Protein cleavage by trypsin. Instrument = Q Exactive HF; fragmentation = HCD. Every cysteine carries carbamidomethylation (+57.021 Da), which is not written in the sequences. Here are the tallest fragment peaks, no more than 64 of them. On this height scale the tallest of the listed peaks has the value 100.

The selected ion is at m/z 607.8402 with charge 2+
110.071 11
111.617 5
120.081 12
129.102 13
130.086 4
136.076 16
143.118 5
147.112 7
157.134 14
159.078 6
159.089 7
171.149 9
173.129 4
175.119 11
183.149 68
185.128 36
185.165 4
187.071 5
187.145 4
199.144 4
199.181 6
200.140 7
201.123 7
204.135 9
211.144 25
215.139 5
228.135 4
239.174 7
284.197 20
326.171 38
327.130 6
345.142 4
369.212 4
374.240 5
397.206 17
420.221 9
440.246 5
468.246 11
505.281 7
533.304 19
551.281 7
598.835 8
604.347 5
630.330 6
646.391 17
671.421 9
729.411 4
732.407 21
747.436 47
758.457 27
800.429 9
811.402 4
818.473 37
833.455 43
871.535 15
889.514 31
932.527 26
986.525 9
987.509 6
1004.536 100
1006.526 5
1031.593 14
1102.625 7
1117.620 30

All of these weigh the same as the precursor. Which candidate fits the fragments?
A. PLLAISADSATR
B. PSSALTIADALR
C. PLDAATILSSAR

C, i.e. PLDAATILSSAR. b and y ion matches: 4 for A, 2 for B and 13 for C.

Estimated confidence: 0.99
Explained peaks: 1004.536 -> y10, 183.149 -> a2, 747.436 -> y7, 326.171 -> b3, 818.473 -> y8, 889.514 -> y9, 1117.620 -> y11, 211.144 -> b2, 533.304 -> y5, 646.391 -> y6, 397.206 -> b4, 175.119 -> y1, 468.246 -> b5, 420.221 -> y4, 986.525 -> y10-H2O, 598.835 -> p-H2O^2+, 551.281 -> b6-H2O, 201.123 -> LS internal, 159.078 -> SA internal, 987.509 -> y10-NH3, 187.071 -> DA internal, 215.139 -> TI internal, 369.212 -> a4, 173.129 -> LS-CO internal, 187.145 -> TI-CO internal